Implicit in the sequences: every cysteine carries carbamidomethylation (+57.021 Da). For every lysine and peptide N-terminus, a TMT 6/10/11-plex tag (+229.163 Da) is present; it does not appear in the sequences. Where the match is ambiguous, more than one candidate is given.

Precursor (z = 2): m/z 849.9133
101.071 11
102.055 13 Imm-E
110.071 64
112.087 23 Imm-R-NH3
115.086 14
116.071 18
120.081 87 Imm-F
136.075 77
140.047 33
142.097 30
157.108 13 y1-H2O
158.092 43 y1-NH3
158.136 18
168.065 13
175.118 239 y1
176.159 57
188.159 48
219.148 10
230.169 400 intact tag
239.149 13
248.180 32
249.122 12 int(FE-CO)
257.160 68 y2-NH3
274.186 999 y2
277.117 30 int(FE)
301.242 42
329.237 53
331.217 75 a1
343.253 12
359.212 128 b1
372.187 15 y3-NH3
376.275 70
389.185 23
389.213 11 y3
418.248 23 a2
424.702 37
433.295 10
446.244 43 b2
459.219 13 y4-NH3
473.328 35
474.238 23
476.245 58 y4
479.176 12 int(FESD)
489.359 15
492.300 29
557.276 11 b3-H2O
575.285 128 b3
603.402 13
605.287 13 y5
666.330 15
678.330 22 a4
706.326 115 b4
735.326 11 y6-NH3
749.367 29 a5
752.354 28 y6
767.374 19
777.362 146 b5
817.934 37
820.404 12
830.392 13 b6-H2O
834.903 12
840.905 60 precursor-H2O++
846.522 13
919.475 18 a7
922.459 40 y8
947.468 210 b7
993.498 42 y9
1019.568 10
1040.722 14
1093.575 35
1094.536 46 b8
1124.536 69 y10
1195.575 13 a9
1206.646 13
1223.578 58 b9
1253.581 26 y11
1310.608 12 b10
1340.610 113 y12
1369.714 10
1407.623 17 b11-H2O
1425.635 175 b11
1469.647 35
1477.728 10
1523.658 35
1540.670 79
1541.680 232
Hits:
1. ESEMAAVFESDVR | very strong
Modifications: only the fixed ones
Formula: C69[13C]4H116N17[15N]O26S
Monoisotopic mass: 1697.8133 Da
Mass error: -0.8 ppm
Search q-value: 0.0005
Precursor neutral mass: 1697.812 Da
Residues the ladder does not order: A6-V7

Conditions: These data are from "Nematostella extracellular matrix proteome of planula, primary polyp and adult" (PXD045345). Biological source: Nematostella vectensis. Digestion: trypsin. Instrument: Q Exactive.